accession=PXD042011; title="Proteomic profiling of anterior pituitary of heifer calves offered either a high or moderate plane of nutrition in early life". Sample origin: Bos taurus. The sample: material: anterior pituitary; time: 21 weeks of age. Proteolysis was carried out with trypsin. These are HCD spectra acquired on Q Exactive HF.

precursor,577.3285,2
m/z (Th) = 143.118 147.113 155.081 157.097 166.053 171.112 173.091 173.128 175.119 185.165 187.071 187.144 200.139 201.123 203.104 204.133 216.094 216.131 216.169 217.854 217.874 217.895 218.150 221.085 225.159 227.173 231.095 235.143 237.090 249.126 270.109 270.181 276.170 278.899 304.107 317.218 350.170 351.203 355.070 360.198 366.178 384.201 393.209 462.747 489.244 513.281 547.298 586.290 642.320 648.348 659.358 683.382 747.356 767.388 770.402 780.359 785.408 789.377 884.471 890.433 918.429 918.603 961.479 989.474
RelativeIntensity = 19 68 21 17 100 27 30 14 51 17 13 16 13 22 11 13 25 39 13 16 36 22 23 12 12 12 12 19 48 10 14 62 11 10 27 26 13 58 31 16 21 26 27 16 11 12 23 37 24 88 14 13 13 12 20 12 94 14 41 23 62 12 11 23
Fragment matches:
m/z 175.119: y1
m/z 547.298: y5
m/z 648.348: y6
m/z 785.408: y7
m/z 393.209: y7^2
m/z 884.471: y8
m/z 157.097: b2
m/z 270.181: b3
m/z 384.201: y7-18^2
Putative peptide: GVIVHTMAAVR
ID confidence: firm
Mods: none | Calculated mass: 1152.6437 Da | Error: -1.1 ppm | Bond coverage: 6 of 10 | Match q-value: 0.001 | Order not shown by the fragments: G1-V2, M7-V10